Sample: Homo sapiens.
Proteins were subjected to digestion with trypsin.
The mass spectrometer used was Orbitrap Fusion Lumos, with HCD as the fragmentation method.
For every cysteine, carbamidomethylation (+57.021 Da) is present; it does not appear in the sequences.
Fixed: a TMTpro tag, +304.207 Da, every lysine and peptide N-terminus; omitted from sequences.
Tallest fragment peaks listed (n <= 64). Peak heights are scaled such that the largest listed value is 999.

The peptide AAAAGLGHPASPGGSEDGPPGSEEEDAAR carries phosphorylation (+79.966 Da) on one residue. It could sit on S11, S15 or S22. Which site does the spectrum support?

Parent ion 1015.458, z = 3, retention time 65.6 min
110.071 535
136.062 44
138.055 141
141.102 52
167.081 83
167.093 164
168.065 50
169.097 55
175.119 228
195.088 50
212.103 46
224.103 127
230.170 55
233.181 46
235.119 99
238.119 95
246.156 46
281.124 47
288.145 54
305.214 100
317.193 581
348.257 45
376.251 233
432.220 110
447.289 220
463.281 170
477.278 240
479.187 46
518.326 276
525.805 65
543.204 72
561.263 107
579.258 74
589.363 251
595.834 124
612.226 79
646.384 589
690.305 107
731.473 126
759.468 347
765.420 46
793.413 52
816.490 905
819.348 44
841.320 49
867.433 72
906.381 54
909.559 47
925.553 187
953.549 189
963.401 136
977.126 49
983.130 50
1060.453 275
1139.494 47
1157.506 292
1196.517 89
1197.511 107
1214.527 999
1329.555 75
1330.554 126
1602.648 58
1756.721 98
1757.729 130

The answer is S11, corresponding to AAAAGLGHPAS[Phospho]PGGSEDGPPGSEEEDAAR. The site that agrees with y16 at 1602.648 and y18 at 1756.721 is S11 and not S15. The assignment to S11 agrees with y10 at 1060.453, y11 at 1157.506 and y12 at 1214.527, while the assignment to S22 does not.

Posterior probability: 99%
Matched peaks:
- y1, 175.119
- y2, 246.156
- y3, 317.193
- y4, 432.220
- y5, 561.263
- y6, 690.305
- y7, 819.348
- y8, 906.381
- y9, 963.401
- y10, 1060.453
- y11, 1157.506
- y11 2+, 579.258
- y12, 1214.527
- y13, 1329.555
- y16, 1602.648
- y18, 1756.721
- b1, 376.251
- b2, 447.289
- b3, 518.326
- b4, 589.363
- b5, 646.384
- b6, 759.468
- b7, 816.490
- b8, 953.549
- b8 2+, 477.278
- b9 2+, 525.805
- y11-H2O, 1139.494
- y12-H2O, 1196.517
- y12-NH3, 1197.511
- b11-H3PO4 2+, 595.834
- a1, 348.257
- a6, 731.473
- a8, 925.553
- internal-PA-CO, 141.102
- internal-GH-CO, 167.093
- internal-PA, 169.097
- internal-GH, 195.088
- internal-PGG, 212.103
- internal-HP, 235.119
- internal-PGGSED, 543.204
- imm. H, 110.071
- tag ion, 305.214
- y18 M+1, 1757.729